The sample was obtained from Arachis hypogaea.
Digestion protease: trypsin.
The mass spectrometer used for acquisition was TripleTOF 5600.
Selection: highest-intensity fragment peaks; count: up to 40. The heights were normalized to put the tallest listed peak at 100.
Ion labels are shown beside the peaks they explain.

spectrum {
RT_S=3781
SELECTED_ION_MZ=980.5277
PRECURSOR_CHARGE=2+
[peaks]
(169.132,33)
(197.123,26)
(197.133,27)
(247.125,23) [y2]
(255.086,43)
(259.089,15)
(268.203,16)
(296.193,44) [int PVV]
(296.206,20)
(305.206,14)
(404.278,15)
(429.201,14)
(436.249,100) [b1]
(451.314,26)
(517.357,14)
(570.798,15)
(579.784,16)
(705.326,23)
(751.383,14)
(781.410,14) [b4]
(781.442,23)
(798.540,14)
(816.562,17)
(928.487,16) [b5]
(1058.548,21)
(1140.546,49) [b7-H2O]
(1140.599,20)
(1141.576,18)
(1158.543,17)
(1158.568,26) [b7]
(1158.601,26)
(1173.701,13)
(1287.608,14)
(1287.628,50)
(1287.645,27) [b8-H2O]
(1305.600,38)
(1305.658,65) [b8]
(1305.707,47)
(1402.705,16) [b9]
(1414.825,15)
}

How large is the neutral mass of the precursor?
Neutral mass = 2 × (m/z − 1.00728) = 1959.041 Da.

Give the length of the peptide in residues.
14 residues long.

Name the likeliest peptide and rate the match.
#1 [iTRAQ8plex]-MPTFFETFPVVLID, confident, 99%

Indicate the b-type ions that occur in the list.
b1, b4, b5, b7, b8 and b9.

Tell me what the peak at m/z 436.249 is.
Ion b1 is the peak at m/z 436.249: the first residue (M), charge 1+.

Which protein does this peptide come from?
Photosystem II CP47 reaction center protein (psbB, A0A191UJ98), residues 359 to 372; it is shared, with other genes numbering 5.

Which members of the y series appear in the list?
y2.